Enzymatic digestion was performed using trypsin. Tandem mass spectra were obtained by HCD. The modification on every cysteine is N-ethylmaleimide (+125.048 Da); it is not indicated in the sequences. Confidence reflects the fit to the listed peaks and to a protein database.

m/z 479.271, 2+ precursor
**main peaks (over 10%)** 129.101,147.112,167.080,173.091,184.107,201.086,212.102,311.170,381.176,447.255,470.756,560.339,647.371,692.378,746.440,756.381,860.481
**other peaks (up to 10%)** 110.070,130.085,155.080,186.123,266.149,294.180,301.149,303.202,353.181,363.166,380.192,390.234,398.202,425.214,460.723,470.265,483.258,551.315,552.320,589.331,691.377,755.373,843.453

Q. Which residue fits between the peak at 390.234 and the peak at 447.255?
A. Gap 57.021: glycine (G), residue mass 57.021.

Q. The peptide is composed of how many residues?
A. The peptide is 10 residues long.

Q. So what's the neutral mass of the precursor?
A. 956.527 Da = 2 × (m/z − 1.00728).

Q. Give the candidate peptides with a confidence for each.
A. PNVSIGSGVK
Assignment confidence: 0.99

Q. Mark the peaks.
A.
129.101	y1-H2O
130.085	y1-NH3
147.112	y1
184.107	a2
212.102	b2
301.149	NVS internal
303.202	y3
311.170	b3
380.192	b4-H2O
381.176	b4-NH3
390.234	y4
398.202	b4
447.255	y5
470.265	parent-H2O++
470.756	parent-NH3++
560.339	y6
647.371	y7
746.440	y8
843.453	y9-NH3
860.481	y9